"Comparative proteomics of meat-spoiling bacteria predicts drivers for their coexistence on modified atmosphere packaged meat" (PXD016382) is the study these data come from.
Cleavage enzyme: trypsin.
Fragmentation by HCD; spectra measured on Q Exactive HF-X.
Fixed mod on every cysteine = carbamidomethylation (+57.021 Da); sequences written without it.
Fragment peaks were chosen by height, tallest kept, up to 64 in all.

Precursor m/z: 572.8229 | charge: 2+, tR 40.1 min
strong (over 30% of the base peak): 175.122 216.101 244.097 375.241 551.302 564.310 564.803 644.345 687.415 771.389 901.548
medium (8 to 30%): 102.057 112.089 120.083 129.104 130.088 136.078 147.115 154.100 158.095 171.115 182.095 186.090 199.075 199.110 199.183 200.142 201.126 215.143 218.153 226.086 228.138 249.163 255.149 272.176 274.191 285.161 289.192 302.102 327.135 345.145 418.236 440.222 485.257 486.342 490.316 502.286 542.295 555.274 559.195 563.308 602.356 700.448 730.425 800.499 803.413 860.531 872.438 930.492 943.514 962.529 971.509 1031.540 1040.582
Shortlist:
1) NETLIGVEAAK	99%
Molecular formula: C49H85N13O18; Matched intensity: 32%; Bonds covered: 7 of 10; Precursor neutral mass: 1143.631 Da; Stretches of unproven order: N1-E2, I5-V7
Peak labels:
102.057 → imm. E
129.104 → y1-H2O
130.088 → y1-NH3
147.115 → y1
200.142 → y2-H2O
201.126 → y2-NH3
216.101 → a2
218.153 → y2
226.086 → b2-H2O
244.097 → b2
289.192 → y3
327.135 → b3-H2O
345.145 → b3
418.236 → y4
440.222 → b4-H2O
564.310 → precursor-NH3++
687.415 → y7
800.499 → y8
901.548 → y9